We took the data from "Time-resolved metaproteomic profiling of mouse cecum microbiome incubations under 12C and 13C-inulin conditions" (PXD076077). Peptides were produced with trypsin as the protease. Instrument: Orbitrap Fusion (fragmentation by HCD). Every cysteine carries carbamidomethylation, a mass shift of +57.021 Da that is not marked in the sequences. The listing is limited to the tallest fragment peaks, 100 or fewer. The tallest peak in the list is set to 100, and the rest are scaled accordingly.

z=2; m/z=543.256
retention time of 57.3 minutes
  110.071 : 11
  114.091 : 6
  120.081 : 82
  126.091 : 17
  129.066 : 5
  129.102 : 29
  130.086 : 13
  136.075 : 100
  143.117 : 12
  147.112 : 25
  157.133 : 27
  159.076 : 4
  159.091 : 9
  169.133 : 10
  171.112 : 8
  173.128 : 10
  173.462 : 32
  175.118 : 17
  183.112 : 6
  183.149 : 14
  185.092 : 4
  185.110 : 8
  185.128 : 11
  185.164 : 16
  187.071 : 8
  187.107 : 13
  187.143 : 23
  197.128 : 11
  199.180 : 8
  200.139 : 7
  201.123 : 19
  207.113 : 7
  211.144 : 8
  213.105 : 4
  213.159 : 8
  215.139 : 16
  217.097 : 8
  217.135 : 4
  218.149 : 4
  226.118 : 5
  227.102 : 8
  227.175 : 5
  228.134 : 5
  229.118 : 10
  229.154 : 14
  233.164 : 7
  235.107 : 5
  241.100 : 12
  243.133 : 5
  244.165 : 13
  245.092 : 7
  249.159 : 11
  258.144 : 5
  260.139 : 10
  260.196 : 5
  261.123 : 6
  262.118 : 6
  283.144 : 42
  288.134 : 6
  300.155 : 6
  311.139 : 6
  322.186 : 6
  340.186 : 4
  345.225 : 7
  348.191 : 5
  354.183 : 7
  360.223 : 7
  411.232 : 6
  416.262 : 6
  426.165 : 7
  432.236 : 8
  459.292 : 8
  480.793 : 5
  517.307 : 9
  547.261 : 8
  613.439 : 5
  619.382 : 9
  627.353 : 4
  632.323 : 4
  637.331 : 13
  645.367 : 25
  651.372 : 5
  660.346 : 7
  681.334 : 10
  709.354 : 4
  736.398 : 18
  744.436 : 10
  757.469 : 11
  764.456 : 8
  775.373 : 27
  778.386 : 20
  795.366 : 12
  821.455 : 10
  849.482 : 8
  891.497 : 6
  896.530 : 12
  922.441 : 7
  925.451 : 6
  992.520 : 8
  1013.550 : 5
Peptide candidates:
  YFDIDAWR (prob. 99%)
PTMs: none | Elemental formula: C52H68N12O14 | Theoretical neutral mass: 1084.4978 Da | Matched intensity: 28% | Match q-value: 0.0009
Matched peaks:
175.118 y1
432.236 y3
547.261 y4
660.346 y5
775.373 y6
922.441 y7
311.139 b2
426.165 b3
283.144 a2
300.155 internal IDA
120.081 imm(F)
136.075 imm(Y)
159.091 imm(W)